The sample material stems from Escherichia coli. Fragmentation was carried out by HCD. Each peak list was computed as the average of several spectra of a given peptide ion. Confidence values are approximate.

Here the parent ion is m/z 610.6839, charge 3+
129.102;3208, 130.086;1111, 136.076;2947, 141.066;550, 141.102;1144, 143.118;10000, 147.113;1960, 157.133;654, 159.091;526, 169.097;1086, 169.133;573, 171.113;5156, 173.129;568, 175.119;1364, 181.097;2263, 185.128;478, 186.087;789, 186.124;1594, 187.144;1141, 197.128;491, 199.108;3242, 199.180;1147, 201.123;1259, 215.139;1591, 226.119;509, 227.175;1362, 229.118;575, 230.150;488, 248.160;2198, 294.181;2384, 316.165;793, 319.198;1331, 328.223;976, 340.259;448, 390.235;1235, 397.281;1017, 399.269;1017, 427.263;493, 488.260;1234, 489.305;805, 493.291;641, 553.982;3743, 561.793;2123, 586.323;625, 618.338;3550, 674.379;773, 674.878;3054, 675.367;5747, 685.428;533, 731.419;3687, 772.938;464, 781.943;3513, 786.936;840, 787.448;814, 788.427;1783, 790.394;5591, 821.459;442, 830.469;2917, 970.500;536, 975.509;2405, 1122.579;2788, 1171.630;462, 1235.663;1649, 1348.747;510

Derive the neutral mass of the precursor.
1829.030 Da, which is the difference m/z − 1.00728 multiplied by 3.

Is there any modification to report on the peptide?
Yes: carboxymethylation on K9.

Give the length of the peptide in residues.
17 residues.

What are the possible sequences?
GIPTLLLFK(cm)NGEVAATK
ID confidence: 99%

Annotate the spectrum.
{"a2+": 143.118, "y7+": 675.367, "b2+": 171.113, "y15+++": 553.982, "y13++": 731.419, "y14++": 781.943, "PT internal": 199.108, "y1-H2O+": 129.102, "y12++": 674.878, "y15++": 830.469, "y10+": 1122.579, "y9+": 975.509, "PT-H2O internal": 181.097, "y2+": 248.160, "y10++": 561.793, "y1+": 147.113, "y11+": 1235.663, "TL internal": 215.139, "LL internal": 227.175, "y3+": 319.198, "EV-CO internal": 201.123, "y4+": 390.235, "y9++": 488.260, "LL-CO internal": 199.180, "TL-CO internal": 187.144, "y1-NH3+": 130.086, "TLL internal": 328.223, "y5+": 489.305, "EV internal": 229.118, "PTLLLF internal": 685.428, "y12+": 1348.747, "TL-H2O internal": 197.128, "y2-H2O+": 230.150, "y14-H2O++": 772.938, "LLL internal": 340.259, "y15-H2O++": 821.459}